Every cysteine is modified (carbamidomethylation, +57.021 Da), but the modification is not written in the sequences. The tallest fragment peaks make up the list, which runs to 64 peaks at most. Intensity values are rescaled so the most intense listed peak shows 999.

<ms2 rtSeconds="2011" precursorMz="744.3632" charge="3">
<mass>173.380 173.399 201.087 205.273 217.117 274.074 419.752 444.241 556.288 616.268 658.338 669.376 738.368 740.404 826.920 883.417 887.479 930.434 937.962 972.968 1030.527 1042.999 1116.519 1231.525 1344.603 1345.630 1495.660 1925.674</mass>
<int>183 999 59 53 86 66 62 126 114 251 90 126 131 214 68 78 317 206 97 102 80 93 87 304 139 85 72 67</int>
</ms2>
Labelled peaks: 556.288 [y5], 669.376 [y6 +L], 740.404 [y7 +A], 887.479 [y8 +F], 444.241 [y8(2+)], 930.434 [b8], 1231.525 [b11 +ADD], 616.268 [b11(2+)], 1344.603 [b12 +L], 1042.999 [b19(2+)], 738.368 [parent-18(3+)]
Peptide call: LRPFDDADADDLFALHSNAK
Estimated probability: 90%
Mods: none; Mass error: +1.0 ppm; Matched intensity: 46%; Organism: Ferrimicrobium acidiphilum; Measured neutral mass: 2230.068 Da; Order not fixed by the main ion series: L1-D8, A9-D11, H16-A19

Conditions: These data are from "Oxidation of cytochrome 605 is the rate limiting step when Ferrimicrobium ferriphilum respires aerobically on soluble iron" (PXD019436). Species of origin: Ferrimicrobium acidiphilum DSM 19497. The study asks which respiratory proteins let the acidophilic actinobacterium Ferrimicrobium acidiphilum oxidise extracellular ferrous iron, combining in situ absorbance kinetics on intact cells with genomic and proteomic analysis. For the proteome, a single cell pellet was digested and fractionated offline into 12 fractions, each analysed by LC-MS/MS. Sample conditions: run type: fraction series; strain: DSM 19497; material: cells; fraction: basic reverse phase fraction 10. Cleavage enzyme: trypsin. Spectra were acquired by HCD fragmentation; the instrument was Orbitrap Fusion.